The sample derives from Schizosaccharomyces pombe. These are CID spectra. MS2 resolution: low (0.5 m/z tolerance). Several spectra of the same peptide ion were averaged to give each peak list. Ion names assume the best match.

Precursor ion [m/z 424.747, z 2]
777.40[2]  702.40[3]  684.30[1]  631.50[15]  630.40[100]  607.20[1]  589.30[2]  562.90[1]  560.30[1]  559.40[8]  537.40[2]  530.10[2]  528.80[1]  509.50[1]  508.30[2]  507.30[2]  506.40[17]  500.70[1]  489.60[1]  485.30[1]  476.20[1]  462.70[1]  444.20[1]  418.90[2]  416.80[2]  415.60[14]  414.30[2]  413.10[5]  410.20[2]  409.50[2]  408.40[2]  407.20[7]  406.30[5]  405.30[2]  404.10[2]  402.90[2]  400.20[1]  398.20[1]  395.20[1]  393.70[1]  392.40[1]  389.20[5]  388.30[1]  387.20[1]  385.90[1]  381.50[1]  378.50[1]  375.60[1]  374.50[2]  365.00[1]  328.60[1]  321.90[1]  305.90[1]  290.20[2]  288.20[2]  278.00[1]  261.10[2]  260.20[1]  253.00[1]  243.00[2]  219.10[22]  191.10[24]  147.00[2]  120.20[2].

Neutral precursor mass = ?
The expression (m/z − 1.00728) × 2 evaluates to 847.479 Da.

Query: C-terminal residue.
Lysine, K.

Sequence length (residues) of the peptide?
Its length is 8 residues.

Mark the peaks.
| m/z | ion |
|---|---|
| 559.40 | y5 |
| 630.40 | y6 +A |
| 389.20 | y7^2 +F |
| 219.10 | b2 +AF |
| 290.20 | b3 +A |
| 405.30 | b4 +D |
| 702.40 | b7 +ALI |
| 191.10 | a2 |
| 415.60 | p-H2O^2 |
| 120.20 | imm. F |
| 560.30 | y5 isotope |
| 631.50 | y6 isotope |

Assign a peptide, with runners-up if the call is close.
AFADALIK
Estimated confidence: 99%

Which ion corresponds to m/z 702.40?
Identity of m/z 702.40: b7 - the first 7 residues (AFADALI), charge 1+.